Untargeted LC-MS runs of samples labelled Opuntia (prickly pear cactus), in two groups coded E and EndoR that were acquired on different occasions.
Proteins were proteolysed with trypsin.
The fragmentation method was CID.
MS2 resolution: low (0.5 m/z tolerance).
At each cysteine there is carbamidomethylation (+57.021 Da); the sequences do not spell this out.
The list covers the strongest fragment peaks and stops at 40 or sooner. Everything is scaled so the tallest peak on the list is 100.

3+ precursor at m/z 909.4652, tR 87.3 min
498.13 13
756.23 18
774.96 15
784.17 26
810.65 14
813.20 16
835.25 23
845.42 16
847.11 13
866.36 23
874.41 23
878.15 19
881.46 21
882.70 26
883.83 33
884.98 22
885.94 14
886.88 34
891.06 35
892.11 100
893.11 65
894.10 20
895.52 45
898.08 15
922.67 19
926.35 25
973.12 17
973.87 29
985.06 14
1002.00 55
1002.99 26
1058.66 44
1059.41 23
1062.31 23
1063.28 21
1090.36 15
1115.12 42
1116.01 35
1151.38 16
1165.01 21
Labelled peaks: 498.13: b5+; 774.96: b16++; 810.65: b17++; 866.36: y8+; 874.41: b18++; 895.52: y17++; 973.87: y19++; 1002.00: y20++; 1058.66: y21++; 1115.12: y22++; 1165.01: y23++
ID: LDGLVIIGGVTSNTDAAQLAETFAEAK with a sodium ion in place of a proton (+21.982 Da); the site is not settled
Posterior probability: 0.40